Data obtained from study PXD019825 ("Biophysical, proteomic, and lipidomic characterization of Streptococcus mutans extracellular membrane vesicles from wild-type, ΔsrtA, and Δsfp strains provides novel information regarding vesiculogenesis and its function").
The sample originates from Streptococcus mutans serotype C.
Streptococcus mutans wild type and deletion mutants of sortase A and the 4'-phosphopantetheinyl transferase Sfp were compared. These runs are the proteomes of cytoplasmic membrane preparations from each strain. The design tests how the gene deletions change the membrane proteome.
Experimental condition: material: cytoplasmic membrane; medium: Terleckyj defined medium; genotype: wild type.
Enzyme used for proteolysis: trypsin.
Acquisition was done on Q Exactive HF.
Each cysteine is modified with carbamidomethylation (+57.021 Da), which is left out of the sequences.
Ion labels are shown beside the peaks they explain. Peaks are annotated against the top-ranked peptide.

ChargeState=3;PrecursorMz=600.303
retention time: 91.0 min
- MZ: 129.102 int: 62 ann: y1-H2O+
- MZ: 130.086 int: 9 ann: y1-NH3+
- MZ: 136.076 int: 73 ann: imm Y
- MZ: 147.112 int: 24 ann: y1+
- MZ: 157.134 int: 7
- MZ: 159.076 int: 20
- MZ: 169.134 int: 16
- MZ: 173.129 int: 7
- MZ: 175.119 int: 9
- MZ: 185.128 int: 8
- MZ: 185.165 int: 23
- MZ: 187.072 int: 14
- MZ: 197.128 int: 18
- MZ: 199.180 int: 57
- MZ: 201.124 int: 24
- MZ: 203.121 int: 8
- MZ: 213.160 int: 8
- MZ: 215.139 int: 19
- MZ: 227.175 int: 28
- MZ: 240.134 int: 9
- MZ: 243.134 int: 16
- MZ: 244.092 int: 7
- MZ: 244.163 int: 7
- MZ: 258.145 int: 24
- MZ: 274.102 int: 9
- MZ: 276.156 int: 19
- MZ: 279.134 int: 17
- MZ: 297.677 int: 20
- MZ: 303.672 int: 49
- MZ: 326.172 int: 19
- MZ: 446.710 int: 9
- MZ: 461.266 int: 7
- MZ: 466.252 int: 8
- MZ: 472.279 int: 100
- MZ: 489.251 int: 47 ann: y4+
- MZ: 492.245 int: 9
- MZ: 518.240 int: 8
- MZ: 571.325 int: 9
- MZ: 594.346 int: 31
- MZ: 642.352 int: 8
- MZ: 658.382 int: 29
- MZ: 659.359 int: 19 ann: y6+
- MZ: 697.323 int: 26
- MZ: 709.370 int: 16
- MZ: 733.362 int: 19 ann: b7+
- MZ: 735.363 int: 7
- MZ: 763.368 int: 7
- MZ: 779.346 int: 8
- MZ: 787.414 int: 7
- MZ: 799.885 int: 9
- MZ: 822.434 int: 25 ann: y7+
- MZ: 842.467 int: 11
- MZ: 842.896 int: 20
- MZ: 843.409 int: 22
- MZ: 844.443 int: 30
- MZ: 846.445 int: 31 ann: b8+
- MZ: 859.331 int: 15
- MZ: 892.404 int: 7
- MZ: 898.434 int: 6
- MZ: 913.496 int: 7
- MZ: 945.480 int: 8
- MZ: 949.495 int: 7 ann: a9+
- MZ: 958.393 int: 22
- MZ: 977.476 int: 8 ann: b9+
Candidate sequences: {"SDRFGGLLMYGIPNMK": "90%"}
Modified residues: none; Backbone bonds with an ion: 6 of 15; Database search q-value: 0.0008; Species: Streptococcus mutans; Observed mass: 1797.887 Da; Stretches of unproven order: S1-L7, G11-I12, P13-M15